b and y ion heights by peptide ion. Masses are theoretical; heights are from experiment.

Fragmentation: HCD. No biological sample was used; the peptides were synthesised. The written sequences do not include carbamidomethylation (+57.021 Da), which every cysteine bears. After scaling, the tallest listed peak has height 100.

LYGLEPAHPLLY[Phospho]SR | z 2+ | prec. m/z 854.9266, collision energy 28
175.1190 4 y1
262.1510 2 y2
277.1547 8 b2
334.1761 28 b3
447.2602 8 b4
483.2339 7 y7 2+
505.1806 6 y3
567.2788 61 y9 2+
576.3028 11 b5
618.2647 4 y4
631.8001 9 y10 2+
688.3421 5 y11 2+
716.8528 34 y12 2+
731.3488 2 y5
744.3926 4 b7
798.3845 18 y13 2+
828.4016 74 y6
881.4516 23 b8
965.4604 15 y7
1036.4976 6 y8
1091.5884 1 b10
1133.5503 100 y9
1262.5929 5 y10
1432.6985 8 y12

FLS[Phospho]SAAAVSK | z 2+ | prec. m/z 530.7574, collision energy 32
147.1128 30 y1
234.1448 80 y2
261.1598 58 b2
333.2133 37 y3
404.2504 36 y4
428.1581 14 b3
457.2231 11 y9 2+
475.2875 47 y5
546.3246 36 y6
633.3566 53 y7
800.3550 100 y8
913.4390 7 y9

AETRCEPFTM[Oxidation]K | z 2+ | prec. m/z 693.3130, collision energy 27
147.1128 27 y1
294.1482 36 y2
395.1959 27 y3
546.7426 18 b9 2+
593.2732 100 y9 2+
639.3171 64 y5
747.3090 91 b6
991.4302 36 b8
1092.4779 36 b9
1239.5133 18 b10